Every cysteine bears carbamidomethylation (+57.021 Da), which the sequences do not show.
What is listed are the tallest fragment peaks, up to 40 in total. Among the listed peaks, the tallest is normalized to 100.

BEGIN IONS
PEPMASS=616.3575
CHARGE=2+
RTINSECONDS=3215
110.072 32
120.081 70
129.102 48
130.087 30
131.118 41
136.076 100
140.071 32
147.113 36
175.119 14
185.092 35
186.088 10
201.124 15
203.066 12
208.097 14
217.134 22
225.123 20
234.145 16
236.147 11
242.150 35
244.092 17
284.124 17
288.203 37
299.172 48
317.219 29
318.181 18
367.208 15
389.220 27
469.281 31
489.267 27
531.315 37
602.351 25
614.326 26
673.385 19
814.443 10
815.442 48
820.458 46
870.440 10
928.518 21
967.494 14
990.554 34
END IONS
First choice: IQGIFAIGDAVK - firm, 99%
PTMs: none
Error: +2.6 ppm
Share of listed intensity explained: 46%
Protein match: Dihydrolipoyl dehydrogenase (lpdA, S5ZZX2)
Matched peaks:
immonium F: 120.081
y1-H2O: 129.102
y1-NH3: 130.087
y1: 147.113
b2-NH3: 225.123
b2: 242.150
GDA internal: 244.092
b3: 299.172
y3: 317.219
GIF internal: 318.181
GIFA internal: 389.220
y5: 489.267
y6: 602.351
y7: 673.385
y8: 820.458
y10: 990.554

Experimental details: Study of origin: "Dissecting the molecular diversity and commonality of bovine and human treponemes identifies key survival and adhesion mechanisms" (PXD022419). Protein cleavage by trypsin. Which instrument? Q Exactive.